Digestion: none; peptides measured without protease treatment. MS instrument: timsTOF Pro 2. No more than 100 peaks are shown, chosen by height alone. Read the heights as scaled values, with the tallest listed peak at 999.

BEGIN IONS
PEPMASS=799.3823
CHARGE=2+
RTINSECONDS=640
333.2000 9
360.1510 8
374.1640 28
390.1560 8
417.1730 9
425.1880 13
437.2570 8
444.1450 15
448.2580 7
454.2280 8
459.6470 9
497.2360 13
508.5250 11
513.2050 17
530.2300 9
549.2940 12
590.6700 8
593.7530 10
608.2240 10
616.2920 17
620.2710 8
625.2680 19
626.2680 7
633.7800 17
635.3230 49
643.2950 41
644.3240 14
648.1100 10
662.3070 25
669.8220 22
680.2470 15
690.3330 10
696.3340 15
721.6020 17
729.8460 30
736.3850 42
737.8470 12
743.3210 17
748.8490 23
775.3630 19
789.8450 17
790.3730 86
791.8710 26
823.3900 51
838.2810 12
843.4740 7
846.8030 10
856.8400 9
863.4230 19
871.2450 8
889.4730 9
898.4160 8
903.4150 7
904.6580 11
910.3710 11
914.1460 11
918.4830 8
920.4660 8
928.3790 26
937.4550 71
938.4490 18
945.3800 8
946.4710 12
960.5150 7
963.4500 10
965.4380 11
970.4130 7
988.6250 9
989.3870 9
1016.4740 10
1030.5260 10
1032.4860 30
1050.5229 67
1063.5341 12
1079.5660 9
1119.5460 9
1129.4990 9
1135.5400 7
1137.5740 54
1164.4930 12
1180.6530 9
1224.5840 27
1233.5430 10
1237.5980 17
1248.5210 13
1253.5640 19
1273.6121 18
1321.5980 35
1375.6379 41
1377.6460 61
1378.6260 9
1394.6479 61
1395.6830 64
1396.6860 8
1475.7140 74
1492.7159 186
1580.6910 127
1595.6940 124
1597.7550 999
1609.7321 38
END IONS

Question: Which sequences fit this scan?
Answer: TTGNSSLNSTSNTKVS
P(correct): 99%
Alternative assignments: none

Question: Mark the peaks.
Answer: 333.2000: y3, 360.1510: internal TGNS, 374.1640: b4, 390.1560: internal NSTS, 530.2300: b6-H2O, 635.3230: y6, 643.2950: b7-H2O, 669.8220: y13++, 736.3850: y7, 737.8470: b15-H2O++, 748.8490: y15++, 775.3630: b8, 790.3730: precursor-H2O++, 823.3900: y8, 937.4550: y9, 938.4490: y9 13C, 963.4500: b10, 1032.4860: b11-H2O, 1050.5229: y10, 1119.5460: y11-H2O, 1137.5740: y11, 1164.4930: b12, 1224.5840: y12, 1248.5210: b13-NH3, 1321.5980: y13-NH3, 1375.6379: b14-H2O, 1377.6460: y14-H2O, 1378.6260: y14-NH3, 1395.6830: y14, 1396.6860: y14 13C, 1475.7140: b15-NH3, 1492.7159: b15, 1597.7550: precursor

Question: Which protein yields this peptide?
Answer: Zinc finger RNA-binding protein (Zfr, Q562A2), residues 469 to 484.